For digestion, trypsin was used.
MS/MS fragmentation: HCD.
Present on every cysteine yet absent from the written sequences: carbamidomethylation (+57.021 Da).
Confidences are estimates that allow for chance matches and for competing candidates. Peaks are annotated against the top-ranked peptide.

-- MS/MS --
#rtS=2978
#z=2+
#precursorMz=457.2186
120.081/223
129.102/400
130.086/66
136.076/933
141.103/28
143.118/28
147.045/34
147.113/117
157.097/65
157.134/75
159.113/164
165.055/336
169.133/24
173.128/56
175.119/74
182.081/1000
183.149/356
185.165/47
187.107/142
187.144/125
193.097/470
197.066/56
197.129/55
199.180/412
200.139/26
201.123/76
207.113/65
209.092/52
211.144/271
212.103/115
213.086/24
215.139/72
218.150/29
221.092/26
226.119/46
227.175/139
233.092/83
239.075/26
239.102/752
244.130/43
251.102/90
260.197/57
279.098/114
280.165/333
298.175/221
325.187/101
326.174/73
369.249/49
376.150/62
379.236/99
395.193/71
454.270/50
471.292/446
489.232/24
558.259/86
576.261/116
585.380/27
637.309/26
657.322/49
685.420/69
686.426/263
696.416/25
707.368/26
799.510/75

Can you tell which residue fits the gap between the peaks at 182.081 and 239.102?
The gap equals 57.021 and corresponds to glycine (G), which has a residue mass of 57.021.

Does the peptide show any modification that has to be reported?
No, nothing to report.

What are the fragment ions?
182.081	y1 +Y
239.102	y2 +G
279.098	b2 +YD
376.150	b3 +P
489.232	b4 +L
576.261	b5 +S
221.092	y2-H2O
558.259	b5-H2O
657.322	b6-H2O
251.102	a2
226.119	int SVG-H2O
244.130	int SVG
280.165	int PLS-H2O
298.175	int PLS
136.076	imm(Y)

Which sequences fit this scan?
YDPLSVGY
Match probability: 99%
Competing matches: none in contention

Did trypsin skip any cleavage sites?
Missed sites: 0.

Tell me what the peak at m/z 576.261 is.
The ion b5 accounts for m/z 576.261: the first 5 residues (YDPLS), charge 1+.